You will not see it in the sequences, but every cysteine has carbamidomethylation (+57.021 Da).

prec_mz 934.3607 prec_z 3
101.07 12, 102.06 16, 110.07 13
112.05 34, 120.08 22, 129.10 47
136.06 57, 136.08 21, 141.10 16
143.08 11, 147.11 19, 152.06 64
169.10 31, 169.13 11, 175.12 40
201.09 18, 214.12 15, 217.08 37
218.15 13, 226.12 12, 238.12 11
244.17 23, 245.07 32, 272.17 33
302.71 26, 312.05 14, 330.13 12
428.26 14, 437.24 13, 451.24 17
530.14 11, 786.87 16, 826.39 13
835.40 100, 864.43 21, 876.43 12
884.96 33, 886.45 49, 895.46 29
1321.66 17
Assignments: 102.06 -> imm. E | 129.10 -> y1-H2O | 147.11 -> y1 | 217.08 -> a2 | 218.15 -> y2 | 245.07 -> b2 | 330.13 -> internal-AEE | 437.24 -> internal-PPLE | 786.87 -> y15++ | 826.39 -> y16-H2O++ | 835.40 -> y16++
Best hit: DEEDS[Phospho]DDDMPPLEGEGEADKAEEAK (low)
Precursor neutral mass: 2800.060 Da

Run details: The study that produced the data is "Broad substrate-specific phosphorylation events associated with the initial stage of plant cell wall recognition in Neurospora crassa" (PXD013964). Material from Neurospora crassa was analysed. Sample conditions: strain: FGSC 2489; genotype: wild type; medium: Vogel's salts, pre-grown on 2% sucrose; treatment: D-xylose; dose: 2 mM; time: 2 minute; extract: IMAC phosphopeptide enrichment. enzyme=trypsin. For these measurements the instrument was Q Exactive.